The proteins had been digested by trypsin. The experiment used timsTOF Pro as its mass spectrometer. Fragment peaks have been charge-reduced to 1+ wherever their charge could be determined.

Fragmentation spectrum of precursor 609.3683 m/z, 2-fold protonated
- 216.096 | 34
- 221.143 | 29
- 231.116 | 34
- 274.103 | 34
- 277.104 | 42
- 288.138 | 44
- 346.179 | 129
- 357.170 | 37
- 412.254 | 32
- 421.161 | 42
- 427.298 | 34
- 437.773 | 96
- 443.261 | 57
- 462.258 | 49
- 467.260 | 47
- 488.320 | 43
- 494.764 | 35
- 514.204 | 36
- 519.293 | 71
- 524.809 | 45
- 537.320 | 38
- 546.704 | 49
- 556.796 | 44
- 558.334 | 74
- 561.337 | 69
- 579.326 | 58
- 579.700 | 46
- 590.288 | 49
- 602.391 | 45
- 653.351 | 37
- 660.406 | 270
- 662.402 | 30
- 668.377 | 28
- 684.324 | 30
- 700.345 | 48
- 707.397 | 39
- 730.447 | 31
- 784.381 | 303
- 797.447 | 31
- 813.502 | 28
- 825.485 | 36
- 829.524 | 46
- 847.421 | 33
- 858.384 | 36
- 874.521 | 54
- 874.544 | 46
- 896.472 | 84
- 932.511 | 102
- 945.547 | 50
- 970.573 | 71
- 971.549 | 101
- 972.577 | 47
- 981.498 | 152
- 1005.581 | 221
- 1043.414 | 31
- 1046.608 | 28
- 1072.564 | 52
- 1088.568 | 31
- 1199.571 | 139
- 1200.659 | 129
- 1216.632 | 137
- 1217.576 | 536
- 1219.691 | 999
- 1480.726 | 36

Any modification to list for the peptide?
The answer is yes: hydroxyisobutyrylation on K4.

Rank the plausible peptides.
{"LVMK[hydroxyisobutyryl]VVSVTR": "90%"}

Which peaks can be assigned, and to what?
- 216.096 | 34 [?]
- 221.143 | 29 [?]
- 231.116 | 34 [?]
- 274.103 | 34 [?]
- 277.104 | 42 [?]
- 288.138 | 44 [?]
- 346.179 | 129 [?]
- 357.170 | 37 [?]
- 412.254 | 32 [?]
- 421.161 | 42 [?]
- 427.298 | 34 [?]
- 437.773 | 96 [y7++]
- 443.261 | 57 [?]
- 462.258 | 49 [?]
- 467.260 | 47 [?]
- 488.320 | 43 [?]
- 494.764 | 35 [?]
- 514.204 | 36 [?]
- 519.293 | 71 [?]
- 524.809 | 45 [?]
- 537.320 | 38 [?]
- 546.704 | 49 [?]
- 556.796 | 44 [?]
- 558.334 | 74 [b4]
- 561.337 | 69 [y5]
- 579.326 | 58 [?]
- 579.700 | 46 [?]
- 590.288 | 49 [?]
- 602.391 | 45 [?]
- 653.351 | 37 [?]
- 660.406 | 270 [y6]
- 662.402 | 30 [?]
- 668.377 | 28 [?]
- 684.324 | 30 [?]
- 700.345 | 48 [?]
- 707.397 | 39 [?]
- 730.447 | 31 [?]
- 784.381 | 303 [?]
- 797.447 | 31 [?]
- 813.502 | 28 [?]
- 825.485 | 36 [?]
- 829.524 | 46 [?]
- 847.421 | 33 [?]
- 858.384 | 36 [?]
- 874.521 | 54 [?]
- 874.544 | 46 [y7]
- 896.472 | 84 [?]
- 932.511 | 102 [?]
- 945.547 | 50 [?]
- 970.573 | 71 [?]
- 971.549 | 101 [?]
- 972.577 | 47 [?]
- 981.498 | 152 [?]
- 1005.581 | 221 [y8]
- 1043.414 | 31 [?]
- 1046.608 | 28 [?]
- 1072.564 | 52 [?]
- 1088.568 | 31 [?]
- 1199.571 | 139 [?]
- 1200.659 | 129 [?]
- 1216.632 | 137 [?]
- 1217.576 | 536 [?]
- 1219.691 | 999 [?]
- 1480.726 | 36 [?]